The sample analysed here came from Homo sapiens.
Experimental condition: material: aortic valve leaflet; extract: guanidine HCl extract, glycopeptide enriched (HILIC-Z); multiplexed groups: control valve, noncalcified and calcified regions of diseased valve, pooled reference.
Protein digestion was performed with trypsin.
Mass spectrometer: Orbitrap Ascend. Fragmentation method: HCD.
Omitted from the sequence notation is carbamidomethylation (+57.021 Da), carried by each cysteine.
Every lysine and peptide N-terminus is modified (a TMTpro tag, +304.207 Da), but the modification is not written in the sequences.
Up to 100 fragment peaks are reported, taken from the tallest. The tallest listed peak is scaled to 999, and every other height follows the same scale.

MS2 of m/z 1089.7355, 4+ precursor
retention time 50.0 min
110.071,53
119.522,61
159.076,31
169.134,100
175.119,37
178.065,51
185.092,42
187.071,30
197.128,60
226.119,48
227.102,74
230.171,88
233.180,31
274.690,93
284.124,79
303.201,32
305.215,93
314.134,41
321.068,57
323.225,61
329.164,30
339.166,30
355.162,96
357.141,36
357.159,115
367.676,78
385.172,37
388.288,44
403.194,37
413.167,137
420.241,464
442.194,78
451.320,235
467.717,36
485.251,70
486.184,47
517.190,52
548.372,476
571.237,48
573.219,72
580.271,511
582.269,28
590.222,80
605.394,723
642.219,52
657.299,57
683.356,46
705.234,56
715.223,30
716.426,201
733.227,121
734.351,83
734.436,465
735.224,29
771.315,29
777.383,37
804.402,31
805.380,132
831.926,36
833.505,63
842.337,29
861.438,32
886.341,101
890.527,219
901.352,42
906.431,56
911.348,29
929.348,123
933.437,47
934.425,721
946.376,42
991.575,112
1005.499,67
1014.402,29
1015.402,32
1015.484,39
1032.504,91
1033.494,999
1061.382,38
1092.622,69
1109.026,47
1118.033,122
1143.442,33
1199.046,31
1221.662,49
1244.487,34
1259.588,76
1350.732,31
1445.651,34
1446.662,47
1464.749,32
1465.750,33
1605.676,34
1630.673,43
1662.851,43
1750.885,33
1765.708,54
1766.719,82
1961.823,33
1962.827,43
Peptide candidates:
  N(deam)CPGAEVPEGECCPVCPDGSESPTDQETTGVEGPK, probability 99%
Modifications: deamidation on N1; Formula: C165[13C]14H281N43[15N]4O70S4; Explained intensity: 80%; Neutral mass: 4354.913 Da; Residues whose order the peaks leave open: P3-G4, P8-E9, G10-E11, P14-V15, P17-S22, P23-T24, D25-Q26
Fragment ions: [(159.076, "internal TG"), (169.134, "internal VP-CO"), (185.092, "internal SP"), (187.071, "internal EG"), (197.128, "internal VP"), (226.119, "internal PGA"), (227.102, "internal PE"), (274.690, "y2^2"), (284.124, "internal PEG"), (303.201, "y3^2"), (305.215, "whole tag"), (314.134, "internal ESP"), (321.068, "internal CC"), (355.162, "internal PGAE"), (357.141, "internal PDGS"), (357.159, "internal CPV"), (413.167, "internal PEGE"), (420.241, "b1"), (442.194, "internal PTDQ"), (451.320, "y1"), (486.184, "internal PDGSE"), (517.190, "internal CCPV"), (548.372, "y2"), (571.237, "internal PTDQE"), (573.219, "internal PDGSES"), (580.271, "b2"), (605.394, "y3"), (716.426, "y4-H2O"), (733.227, "internal PEGECC"), (734.351, "b4"), (734.436, "y4"), (777.383, "a5"), (805.380, "b5"), (831.926, "y13^2"), (833.505, "y5"), (890.527, "y6"), (906.431, "a6"), (934.425, "b6"), (991.575, "y7"), (1005.499, "a7"), (1015.484, "b7-H2O"), (1033.494, "b7"), (1092.622, "y8"), (1109.026, "y19-H2O^2"), (1118.033, "y19^2"), (1221.662, "y9"), (1259.588, "b9"), (1445.651, "b11"), (1446.662, "b11+i"), (1464.749, "y11"), (1465.750, "y11+i"), (1605.676, "b12"), (1662.851, "y13"), (1765.708, "b13"), (1766.719, "b13+i"), (1961.823, "b15"), (1962.827, "b15+i")]